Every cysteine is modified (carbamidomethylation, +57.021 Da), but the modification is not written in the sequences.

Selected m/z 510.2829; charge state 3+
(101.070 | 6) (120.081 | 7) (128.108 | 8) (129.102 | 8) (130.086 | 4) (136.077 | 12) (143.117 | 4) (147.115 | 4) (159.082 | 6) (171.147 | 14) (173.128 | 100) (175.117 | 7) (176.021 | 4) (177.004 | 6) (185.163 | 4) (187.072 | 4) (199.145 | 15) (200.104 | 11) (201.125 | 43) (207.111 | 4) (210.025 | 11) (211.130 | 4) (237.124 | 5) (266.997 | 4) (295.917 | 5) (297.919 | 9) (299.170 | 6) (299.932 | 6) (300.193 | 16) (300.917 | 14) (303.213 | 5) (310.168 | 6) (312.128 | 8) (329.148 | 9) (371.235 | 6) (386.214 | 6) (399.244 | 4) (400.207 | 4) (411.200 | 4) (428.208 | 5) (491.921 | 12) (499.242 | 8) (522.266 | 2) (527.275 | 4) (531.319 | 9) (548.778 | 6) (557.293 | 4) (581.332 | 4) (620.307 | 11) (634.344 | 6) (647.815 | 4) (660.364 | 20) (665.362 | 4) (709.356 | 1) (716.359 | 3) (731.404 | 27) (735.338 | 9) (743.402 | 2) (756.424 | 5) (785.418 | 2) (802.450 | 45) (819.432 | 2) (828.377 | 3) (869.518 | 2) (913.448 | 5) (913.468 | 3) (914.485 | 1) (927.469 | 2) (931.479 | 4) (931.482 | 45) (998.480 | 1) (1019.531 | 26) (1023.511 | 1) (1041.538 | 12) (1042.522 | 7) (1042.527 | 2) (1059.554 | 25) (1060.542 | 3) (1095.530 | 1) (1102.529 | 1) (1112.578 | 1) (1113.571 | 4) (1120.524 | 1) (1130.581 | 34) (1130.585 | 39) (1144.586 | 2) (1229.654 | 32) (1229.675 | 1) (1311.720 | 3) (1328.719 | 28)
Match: SIVVAQEAAEEVKR
Confidence: 0.99
Close rivals: none close
Mods: none
Theoretical neutral mass: 1527.8257 Da
Intensity explained: 58%
Cleavages seen: 11 of 13
Fragment ions:
  175.117 y1
  303.213 y2
  531.319 y4
  660.364 y5
  731.404 y6
  802.450 y7
  931.482 y8
  1059.554 y9
  1130.581 y10
  1229.654 y11
  1328.719 y12
  201.125 b2
  300.193 b3
  785.418 y7-NH3
  913.468 y8-H2O
  1041.538 y9-H2O
  1042.522 y9-NH3
  1112.578 y10-H2O
  1113.571 y10-NH3
  581.332 b6-NH3
  173.128 a2
  199.145 internal VV
  200.104 internal AQ
  299.170 internal VAQ
  329.148 internal AQE
  101.070 immonium Q

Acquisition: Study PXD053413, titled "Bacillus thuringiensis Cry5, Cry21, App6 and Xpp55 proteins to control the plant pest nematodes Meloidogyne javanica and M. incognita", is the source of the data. Sampled organism(s): Bacillus thuringiensis. The study tested the toxicity of Bacillus thuringiensis crystal proteins (Cry5, Cry21, App6, Xpp55) against the root-knot nematodes Meloidogyne javanica and M. incognita, in vitro and in planta with wild Bt strains. A single proteomic run was acquired, probably to identify the crystal proteins of a Bt strain. Protein (10 µg) reduced with DTT, alkylated with iodoacetamide, trypsin digested; nanoLC on C18 (7–40% acetonitrile, 20 min) with data-dependent acquisition on a TripleTOF 6600plus. Proteolytic enzyme: trypsin. The spectra were recorded on TripleTOF 6600.